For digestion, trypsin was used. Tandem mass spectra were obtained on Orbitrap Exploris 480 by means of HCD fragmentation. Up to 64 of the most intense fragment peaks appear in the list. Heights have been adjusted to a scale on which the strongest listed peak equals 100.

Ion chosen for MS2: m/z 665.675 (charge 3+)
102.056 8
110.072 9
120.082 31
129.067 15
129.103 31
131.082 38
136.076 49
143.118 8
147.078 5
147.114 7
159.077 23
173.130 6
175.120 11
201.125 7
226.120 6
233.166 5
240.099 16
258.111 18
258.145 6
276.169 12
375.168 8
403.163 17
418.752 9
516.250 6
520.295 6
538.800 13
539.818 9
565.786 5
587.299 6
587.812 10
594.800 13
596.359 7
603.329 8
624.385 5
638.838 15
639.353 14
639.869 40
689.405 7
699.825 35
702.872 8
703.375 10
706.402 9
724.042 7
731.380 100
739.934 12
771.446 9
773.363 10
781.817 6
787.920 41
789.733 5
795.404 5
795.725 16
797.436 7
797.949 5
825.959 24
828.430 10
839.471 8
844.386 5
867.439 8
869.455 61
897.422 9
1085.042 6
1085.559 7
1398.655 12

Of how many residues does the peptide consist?
17 residues.

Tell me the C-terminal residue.
Arginine (R)

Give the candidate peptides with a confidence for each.
1) EQYLGQAEVRDTFSVPR: 99%

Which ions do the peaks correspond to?
102.056: a1
120.082: imm. F
136.076: imm. Y
175.120: y1
240.099: b2-H2O
258.111: b2
403.163: b3-H2O
516.250: b4-H2O
538.800: y9(2+)
594.800: y10-NH3(2+)
603.329: y10(2+)
638.838: y11(2+)
702.872: y12(2+)
703.375: y12(2+)+i
706.402: y6
731.380: y13(2+)
773.363: b7-NH3
787.920: y14(2+)
869.455: y15(2+)